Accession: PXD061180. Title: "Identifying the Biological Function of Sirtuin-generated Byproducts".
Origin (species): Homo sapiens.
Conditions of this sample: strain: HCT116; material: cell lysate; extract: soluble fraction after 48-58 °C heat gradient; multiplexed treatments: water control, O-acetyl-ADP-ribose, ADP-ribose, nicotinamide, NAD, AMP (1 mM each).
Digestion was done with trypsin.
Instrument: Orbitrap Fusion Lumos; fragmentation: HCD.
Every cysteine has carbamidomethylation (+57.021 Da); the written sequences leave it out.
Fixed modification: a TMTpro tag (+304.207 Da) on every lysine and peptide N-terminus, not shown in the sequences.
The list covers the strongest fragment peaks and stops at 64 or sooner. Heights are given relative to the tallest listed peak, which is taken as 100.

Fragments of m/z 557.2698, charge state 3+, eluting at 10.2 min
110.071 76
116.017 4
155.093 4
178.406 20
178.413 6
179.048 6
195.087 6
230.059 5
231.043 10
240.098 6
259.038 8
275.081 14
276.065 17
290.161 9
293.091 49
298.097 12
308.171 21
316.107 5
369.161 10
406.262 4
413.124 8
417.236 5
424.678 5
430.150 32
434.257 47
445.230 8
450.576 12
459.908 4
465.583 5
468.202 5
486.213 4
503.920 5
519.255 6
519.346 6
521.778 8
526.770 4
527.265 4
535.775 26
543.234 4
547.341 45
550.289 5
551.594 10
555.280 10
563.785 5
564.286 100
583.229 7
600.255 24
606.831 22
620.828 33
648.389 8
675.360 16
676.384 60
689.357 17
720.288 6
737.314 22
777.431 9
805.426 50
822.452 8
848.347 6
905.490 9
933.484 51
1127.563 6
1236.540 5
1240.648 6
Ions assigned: 293.091 [y2], 430.150 [y3], 543.234 [y4], 600.255 [y5], 737.314 [y6], 369.161 [y6++], 1236.540 [y10], 434.257 [b1], 547.341 [b2], 676.384 [b3], 805.426 [b4], 933.484 [b5], 535.775 [b6++], 1127.563 [b7], 564.286 [b7++], 1240.648 [b8], 620.828 [b8++], 689.357 [b9++], 275.081 [y2-H2O], 276.065 [y2-NH3], 413.124 [y3-NH3], 583.229 [y5-NH3], 720.288 [y6-NH3], 848.347 [y7-NH3], 424.678 [y7-NH3++], 526.770 [b6-H2O++], 527.265 [b6-NH3++], 555.280 [b7-H2O++], 406.262 [a1], 519.346 [a2], 648.389 [a3], 777.431 [a4], 905.490 [a5], 551.594 [prec-NH3+++], 195.087 [internal HG], 298.097 [internal HC], 308.171 [internal HGI], 445.230 [internal HGIH], 468.202 [internal GIHC], 110.071 [imm(H)]
Top hit: ELEEQHGIHCN
Assignment confidence: 99%
Could also be: none in contention
Modified residues: only the fixed ones
Precursor mass error: +1.5 ppm
Intensity explained: 82%
Backbone bonds with an ion: 9 of 10
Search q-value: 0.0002
Cleavage: one end was not made by the enzyme